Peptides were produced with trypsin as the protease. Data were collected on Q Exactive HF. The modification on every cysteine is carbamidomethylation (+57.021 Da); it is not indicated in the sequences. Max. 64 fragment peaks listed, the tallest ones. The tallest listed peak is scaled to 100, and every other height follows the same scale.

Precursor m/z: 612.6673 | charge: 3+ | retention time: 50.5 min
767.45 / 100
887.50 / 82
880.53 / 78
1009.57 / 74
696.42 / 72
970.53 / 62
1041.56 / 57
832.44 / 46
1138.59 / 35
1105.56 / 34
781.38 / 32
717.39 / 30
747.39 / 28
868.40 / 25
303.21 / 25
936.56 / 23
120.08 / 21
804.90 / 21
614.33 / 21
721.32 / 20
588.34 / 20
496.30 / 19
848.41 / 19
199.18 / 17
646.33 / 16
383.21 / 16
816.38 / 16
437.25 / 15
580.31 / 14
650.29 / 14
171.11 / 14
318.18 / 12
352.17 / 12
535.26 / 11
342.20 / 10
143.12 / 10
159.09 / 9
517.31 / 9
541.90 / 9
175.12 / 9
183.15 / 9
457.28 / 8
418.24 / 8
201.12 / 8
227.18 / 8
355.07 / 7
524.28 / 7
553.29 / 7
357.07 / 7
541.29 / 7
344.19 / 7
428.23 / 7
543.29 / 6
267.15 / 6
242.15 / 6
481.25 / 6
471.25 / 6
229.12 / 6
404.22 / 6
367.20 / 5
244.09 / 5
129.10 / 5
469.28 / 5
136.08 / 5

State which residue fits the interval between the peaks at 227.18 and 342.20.
The peaks are 115.02 apart, matching aspartate (D) with residue mass 115.03.

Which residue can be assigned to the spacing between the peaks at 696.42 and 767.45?
Difference 71.03, in line with alanine (A) (residue mass 71.04).

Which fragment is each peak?
175.12 is y1, 199.18 is a2, 227.18 is b2, 342.20 is b3, 383.21 is y3, 471.25 is int(LDLE), 496.30 is y4, 696.42 is y6, 767.45 is y7, 880.53 is y8, 1009.57 is y9

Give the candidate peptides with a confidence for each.
LLDLENEELASLLHAR
Estimated confidence: high
Could also be: none found

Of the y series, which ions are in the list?
y1, y3, y4, y6, y7, y8 and y9.

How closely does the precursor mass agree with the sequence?
theoretical_mz=612.6669; error=+0.6 ppm.

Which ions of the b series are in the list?
b2 and b3.

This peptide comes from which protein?
40S ribosomal protein S15 (PPAR00522_LOCUS2500, A0A7S0UPX5, Polytomella parva), residues 36 to 51.